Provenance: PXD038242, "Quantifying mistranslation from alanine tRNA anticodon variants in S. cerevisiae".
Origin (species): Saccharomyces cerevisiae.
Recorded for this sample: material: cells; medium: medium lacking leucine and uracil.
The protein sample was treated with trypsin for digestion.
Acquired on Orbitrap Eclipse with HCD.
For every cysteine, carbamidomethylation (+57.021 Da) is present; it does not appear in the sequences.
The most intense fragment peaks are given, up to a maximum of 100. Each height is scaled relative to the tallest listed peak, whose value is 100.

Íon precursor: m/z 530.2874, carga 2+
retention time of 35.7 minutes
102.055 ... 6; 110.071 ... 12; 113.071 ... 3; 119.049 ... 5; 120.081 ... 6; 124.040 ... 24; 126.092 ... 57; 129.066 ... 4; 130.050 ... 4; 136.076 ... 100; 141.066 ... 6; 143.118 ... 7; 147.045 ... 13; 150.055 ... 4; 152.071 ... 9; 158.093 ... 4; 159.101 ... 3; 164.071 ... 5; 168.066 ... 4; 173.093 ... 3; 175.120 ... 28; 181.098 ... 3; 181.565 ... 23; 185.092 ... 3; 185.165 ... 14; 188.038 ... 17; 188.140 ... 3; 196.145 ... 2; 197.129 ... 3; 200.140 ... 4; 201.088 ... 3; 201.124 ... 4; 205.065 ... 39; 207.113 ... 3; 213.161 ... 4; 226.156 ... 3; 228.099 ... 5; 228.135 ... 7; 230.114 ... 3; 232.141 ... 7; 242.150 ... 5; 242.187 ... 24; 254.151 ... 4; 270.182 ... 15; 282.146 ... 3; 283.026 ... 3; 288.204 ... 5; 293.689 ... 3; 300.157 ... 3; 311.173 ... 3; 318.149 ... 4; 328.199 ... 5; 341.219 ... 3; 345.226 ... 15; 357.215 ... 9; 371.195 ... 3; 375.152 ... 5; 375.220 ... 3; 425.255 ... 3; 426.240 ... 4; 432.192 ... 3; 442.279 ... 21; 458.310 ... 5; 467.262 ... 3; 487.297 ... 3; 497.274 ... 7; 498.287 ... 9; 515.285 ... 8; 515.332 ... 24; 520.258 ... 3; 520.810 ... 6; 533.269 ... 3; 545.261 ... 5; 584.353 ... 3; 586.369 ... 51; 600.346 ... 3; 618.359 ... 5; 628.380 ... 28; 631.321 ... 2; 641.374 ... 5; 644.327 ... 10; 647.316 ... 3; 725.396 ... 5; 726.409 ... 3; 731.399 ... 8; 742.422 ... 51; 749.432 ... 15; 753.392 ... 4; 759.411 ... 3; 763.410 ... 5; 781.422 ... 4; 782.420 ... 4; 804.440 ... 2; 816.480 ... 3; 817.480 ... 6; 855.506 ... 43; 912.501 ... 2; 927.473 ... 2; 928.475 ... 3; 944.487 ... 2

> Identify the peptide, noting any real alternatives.
1. GM[Oxidation]INVSPIGR (confidence 0.99)

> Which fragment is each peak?
mz,ion
141.066,b2-CH4SO
158.093,y1-NH3
175.120,y1
205.065,b2
232.141,y2
254.151,b3-CH4SO
318.149,b3
328.199,y3-NH3
345.226,y3
425.255,y4-NH3
432.192,b4
442.279,y4
467.262,b5-CH4SO
498.287,precursor-CH4SO(2+)
628.380,y6
725.396,y7-NH3
742.422,y7
855.506,y8

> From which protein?
Phosphomannomutase (SEC53, P07283), residues 132 to 141.

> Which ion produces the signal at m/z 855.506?
The ion at m/z 855.506 is y8, corresponding to the last 8 residues (INVSPIGR), charge 1+.

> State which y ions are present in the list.
y1, y2, y3, y4, y6, y7 and y8.

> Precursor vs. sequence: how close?
Theoretical m/z 530.2844; mass error +5.6 ppm.